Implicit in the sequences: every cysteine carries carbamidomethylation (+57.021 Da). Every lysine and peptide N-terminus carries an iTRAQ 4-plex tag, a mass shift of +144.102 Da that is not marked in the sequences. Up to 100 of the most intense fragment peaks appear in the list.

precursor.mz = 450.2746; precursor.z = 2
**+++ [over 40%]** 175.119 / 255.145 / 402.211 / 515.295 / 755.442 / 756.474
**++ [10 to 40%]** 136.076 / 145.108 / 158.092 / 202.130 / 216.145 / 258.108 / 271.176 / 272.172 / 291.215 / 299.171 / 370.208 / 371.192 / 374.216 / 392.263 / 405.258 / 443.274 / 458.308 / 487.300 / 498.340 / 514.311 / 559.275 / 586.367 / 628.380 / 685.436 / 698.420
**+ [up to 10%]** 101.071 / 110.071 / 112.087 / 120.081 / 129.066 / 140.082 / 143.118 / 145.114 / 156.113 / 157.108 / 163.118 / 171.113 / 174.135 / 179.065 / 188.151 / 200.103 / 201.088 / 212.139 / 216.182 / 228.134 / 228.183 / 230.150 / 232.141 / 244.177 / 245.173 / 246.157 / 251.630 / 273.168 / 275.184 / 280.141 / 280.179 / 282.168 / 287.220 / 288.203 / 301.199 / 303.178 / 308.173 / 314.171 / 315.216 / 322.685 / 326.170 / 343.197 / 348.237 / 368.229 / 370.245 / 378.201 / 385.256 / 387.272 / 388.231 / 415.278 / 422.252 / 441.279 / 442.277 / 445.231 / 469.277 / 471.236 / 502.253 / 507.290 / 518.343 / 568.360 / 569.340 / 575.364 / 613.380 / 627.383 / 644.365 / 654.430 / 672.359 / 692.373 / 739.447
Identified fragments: [(175.119, "y(1) +R"), (272.172, "y(2) +P"), (385.256, "y(3) +L"), (498.340, "y(4) +I"), (627.383, "y(5) +E"), (698.420, "y(6) +A"), (202.130, "b(1) +G"), (273.168, "b(2) +A"), (402.211, "b(3) +E"), (515.295, "b(4) +I"), (628.380, "b(5) +L"), (157.108, "y(1)-H2O"), (158.092, "y(1)-NH3"), (255.145, "y(2)-NH3"), (368.229, "y(3)-NH3"), (174.135, "a(1)"), (245.173, "a(2)"), (374.216, "a(3)"), (487.300, "a(4)"), (314.171, "int AEI"), (112.087, "R-NH3 immonium"), (145.108, "intact tag")]
First choice: GAEILPR [very strong]
Elemental formula: C37[13C]3H70N11[15N]O11; Monoisotopic mass: 898.5358 Da; Share of listed intensity explained: 37%; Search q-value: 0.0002

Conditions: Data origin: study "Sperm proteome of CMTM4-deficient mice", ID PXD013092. Organism of origin: Mus musculus. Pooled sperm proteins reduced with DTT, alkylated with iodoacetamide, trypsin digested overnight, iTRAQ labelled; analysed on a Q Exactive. The sample: material: sperm; itraq mix: Cmtm4 knockout and wild type. Proteolysis was carried out with trypsin. Instrument of acquisition: Q Exactive.